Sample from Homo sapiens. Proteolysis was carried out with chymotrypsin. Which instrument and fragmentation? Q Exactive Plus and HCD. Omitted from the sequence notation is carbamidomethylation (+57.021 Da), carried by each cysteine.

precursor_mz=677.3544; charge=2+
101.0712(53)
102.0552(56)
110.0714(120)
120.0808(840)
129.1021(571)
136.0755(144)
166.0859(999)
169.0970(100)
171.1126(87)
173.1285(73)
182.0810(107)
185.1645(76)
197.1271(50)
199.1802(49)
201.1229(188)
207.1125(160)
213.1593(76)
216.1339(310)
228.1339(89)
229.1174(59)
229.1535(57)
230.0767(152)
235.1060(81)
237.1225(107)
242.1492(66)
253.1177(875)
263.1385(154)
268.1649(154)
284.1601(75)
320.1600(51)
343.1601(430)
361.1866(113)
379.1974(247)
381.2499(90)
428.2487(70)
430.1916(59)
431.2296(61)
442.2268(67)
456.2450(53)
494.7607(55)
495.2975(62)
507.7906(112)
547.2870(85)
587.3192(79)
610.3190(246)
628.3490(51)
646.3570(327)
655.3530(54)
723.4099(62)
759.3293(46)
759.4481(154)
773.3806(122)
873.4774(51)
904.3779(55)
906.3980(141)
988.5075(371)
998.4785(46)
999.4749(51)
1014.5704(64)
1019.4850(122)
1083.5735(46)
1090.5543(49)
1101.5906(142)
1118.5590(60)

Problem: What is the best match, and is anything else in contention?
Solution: SKYPAVINDISF
Assignment confidence: very strong

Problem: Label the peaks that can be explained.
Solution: 120.0808 [immonium F] | 136.0755 [immonium Y] | 166.0859 [y1] | 169.0970 [int. PA] | 171.1126 [int. AV] | 173.1285 [int. IS-CO] | 185.1645 [int. VI-CO] | 201.1229 [int. IS] | 213.1593 [int. VI] | 216.1339 [b2] | 228.1339 [int. IN] | 229.1174 [int. DI] | 230.0767 [int. ND] | 235.1060 [y2-H2O] | 253.1177 [y2] | 268.1649 [int. PAV] | 343.1601 [int. IND] | 361.1866 [b3-H2O] | 379.1974 [b3] | 381.2499 [int. PAVI] | 430.1916 [int. NDIS] | 431.2296 [int. YPAV] | 442.2268 [int. VIND] | 456.2450 [int. INDI] | 494.7607 [b9²⁺] | 547.2870 [b5] | 610.3190 [int. PAVIND] | 628.3490 [b6-H2O] | 646.3570 [b6] | 873.4774 [b8] | 988.5075 [b9] | 1083.5735 [b10-H2O] | 1101.5906 [b10]

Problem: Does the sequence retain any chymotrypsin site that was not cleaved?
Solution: Zero.

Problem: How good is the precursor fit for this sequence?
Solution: A theoretical m/z of 677.3561 puts the error at -2.5 ppm.

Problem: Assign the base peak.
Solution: Identity of m/z 166.0859: y1 - the last residue (F), charge 1+.